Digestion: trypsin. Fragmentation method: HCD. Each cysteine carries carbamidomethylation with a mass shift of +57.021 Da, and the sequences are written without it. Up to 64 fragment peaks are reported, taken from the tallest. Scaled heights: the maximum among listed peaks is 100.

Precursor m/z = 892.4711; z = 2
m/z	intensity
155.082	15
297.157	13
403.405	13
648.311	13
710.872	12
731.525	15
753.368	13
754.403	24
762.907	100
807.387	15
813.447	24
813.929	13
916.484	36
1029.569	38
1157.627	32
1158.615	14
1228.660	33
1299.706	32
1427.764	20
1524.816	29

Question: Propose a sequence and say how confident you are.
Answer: ASTPGAAAQIQEVKEQR (very strong, 99%)

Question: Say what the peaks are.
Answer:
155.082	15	int. PG
297.157	13	int. PGAA
403.405	13	unknown
648.311	13	unknown
710.872	12	unknown
731.525	15	unknown
753.368	13	unknown
754.403	24	y14-NH3 2+
762.907	100	y14 2+
807.387	15	unknown
813.447	24	y15 2+
813.929	13	unknown
916.484	36	y7
1029.569	38	y8
1157.627	32	y9
1158.615	14	unknown
1228.660	33	y10
1299.706	32	y11
1427.764	20	y13
1524.816	29	y14

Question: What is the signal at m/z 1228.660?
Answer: m/z 1228.660 is identified as y10, representing the last 10 residues (AQIQEVKEQR), charge 1+.